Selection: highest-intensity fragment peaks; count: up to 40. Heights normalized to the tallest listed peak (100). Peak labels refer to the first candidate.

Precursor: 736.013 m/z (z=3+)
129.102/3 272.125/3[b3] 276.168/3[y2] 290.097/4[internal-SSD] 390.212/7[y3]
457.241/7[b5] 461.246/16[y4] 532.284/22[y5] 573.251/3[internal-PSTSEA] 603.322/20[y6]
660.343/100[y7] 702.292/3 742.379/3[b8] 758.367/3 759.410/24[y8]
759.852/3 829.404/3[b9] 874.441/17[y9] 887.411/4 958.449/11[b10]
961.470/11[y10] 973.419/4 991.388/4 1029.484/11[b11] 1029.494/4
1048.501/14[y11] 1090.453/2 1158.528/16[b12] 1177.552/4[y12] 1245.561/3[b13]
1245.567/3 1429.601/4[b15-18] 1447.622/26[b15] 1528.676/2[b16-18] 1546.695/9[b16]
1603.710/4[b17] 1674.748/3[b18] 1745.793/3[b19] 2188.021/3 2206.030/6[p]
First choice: AAEGKPSTSEAESSDVGAAANTR (confidence 99%)
Molecular formula: C87H144N28O39 | Theoretical neutral mass: 2205.0145 Da | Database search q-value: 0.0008 | Source protein: C2 domain-containing protein (Tb07.28B13.500, Q57WH0) | Residues: 1117-1139 | Neutral mass: 2205.017 Da

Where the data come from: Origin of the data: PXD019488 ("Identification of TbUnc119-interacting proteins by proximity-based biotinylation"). Sampled organism(s): Trypanosoma brucei. Experimental condition: strain: procyclic form; material: cells; genotype: N-terminal BioID2 fusion of TbUnc119 (3HA-BioID2-TbUnc119), cumate-inducible; treatment: proximity biotinylation bait: TbUnc119; extract: streptavidin affinity-purified biotinylated proteins, on-bead trypsin digest. The digestion used trypsin. Instrument used: TripleTOF 5600.